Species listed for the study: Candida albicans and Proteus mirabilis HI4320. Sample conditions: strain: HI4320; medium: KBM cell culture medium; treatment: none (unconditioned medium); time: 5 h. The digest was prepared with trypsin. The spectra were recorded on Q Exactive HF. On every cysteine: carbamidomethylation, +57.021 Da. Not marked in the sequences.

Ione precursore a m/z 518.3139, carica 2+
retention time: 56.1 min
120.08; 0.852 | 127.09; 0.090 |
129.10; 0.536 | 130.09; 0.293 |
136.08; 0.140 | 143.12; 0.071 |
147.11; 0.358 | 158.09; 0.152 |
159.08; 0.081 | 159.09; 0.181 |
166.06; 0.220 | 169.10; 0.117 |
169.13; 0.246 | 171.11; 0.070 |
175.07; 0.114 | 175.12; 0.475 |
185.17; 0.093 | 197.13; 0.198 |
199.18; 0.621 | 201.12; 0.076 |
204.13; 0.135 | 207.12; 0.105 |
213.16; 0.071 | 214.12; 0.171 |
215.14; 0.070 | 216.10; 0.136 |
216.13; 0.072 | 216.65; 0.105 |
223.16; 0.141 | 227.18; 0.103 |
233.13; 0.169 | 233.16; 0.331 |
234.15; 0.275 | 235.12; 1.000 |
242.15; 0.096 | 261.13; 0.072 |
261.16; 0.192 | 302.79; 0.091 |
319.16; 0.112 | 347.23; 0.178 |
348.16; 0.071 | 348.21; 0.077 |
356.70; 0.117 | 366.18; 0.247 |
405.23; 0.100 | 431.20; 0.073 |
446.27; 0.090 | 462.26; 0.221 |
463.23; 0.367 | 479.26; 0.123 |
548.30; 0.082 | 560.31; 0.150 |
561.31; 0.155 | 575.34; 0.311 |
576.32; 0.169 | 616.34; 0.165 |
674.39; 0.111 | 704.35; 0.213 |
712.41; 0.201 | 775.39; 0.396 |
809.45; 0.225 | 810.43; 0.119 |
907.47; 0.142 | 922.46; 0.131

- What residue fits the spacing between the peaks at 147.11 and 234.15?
  The residue mass of serine (S) is 87.03, which matches the gap of 87.04.

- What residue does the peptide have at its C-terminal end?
  K = lysine.

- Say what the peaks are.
  129.10 [y1-18], 130.09 [y1-17], 147.11 [y1], 199.18 [a2], 216.13 [y2-18], 227.18 [b2], 234.15 [y2], 347.23 [y3], 348.21 [int. LPH], 356.70 [y6^2], 366.18 [int. HID], 405.23 [y7^2], 462.26 [y4], 463.23 [int. PHID], 479.26 [int. HIDL], 575.34 [y5], 712.41 [y6], 809.45 [y7]

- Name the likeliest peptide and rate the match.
  LLPHIDLSK
Conf.: 99%

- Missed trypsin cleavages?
  None.

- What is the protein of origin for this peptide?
  Phosphotransferase RcsD (rsbA, B4EZ26, Proteus mirabilis), residues 372 to 380.